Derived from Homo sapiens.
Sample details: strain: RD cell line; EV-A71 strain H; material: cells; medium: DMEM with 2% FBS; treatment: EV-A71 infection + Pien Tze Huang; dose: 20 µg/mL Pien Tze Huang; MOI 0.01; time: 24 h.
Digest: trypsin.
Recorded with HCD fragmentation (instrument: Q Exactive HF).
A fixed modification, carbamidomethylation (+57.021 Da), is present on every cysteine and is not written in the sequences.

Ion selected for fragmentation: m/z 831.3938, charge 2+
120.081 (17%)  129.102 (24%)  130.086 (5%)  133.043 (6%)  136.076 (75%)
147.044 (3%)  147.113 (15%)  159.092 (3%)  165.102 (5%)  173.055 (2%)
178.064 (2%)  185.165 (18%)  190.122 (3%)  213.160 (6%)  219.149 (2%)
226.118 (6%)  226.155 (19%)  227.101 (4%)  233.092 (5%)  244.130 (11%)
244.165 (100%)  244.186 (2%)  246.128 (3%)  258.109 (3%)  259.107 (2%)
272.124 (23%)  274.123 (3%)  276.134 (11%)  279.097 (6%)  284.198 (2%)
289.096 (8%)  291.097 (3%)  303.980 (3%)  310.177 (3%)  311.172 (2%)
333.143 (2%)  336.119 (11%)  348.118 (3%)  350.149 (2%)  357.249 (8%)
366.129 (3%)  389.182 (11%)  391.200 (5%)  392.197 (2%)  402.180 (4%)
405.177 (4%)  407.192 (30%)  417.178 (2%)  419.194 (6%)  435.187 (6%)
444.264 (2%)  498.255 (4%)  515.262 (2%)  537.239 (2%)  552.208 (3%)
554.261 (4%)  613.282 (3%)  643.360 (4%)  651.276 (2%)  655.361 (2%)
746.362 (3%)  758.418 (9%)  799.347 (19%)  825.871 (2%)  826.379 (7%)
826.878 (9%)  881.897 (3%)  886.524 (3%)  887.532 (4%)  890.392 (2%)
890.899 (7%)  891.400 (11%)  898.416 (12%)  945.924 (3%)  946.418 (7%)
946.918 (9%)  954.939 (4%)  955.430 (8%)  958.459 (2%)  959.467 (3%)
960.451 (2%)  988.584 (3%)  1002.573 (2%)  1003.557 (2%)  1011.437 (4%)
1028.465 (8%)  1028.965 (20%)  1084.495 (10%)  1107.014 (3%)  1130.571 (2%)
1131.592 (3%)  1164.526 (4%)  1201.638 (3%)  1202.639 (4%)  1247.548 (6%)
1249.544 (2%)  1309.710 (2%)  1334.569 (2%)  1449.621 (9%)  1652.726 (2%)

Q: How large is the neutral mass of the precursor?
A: 1660.773 Da, obtained as 2 × (m/z − 1.00728).

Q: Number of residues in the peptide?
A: It contains 14 residues.

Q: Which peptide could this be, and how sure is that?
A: VLN(deam)SYWVGEDSTYK
Reliability: 0.99

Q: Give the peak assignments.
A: 136.076 (imm. Y), 129.102 (y1-H2O), 799.347 (y7), 185.165 (a2), 147.113 (y1), 898.416 (y8), 1084.495 (y9), 1449.621 (y12), 213.160 (b2), 1247.548 (y10), 130.086 (y1-NH3), 1164.526 (b10), 498.255 (y4), 366.129 (internal N(deam)SY), 552.208 (internal N(deam)SYW), 613.282 (y5), 348.118 (internal N(deam)SY-H2O), 310.177 (y2), 159.092 (imm. W)

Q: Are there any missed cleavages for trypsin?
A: Missed sites: 0.

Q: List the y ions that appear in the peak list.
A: y1, y2, y4, y5, y7, y8, y9, y10 and y12.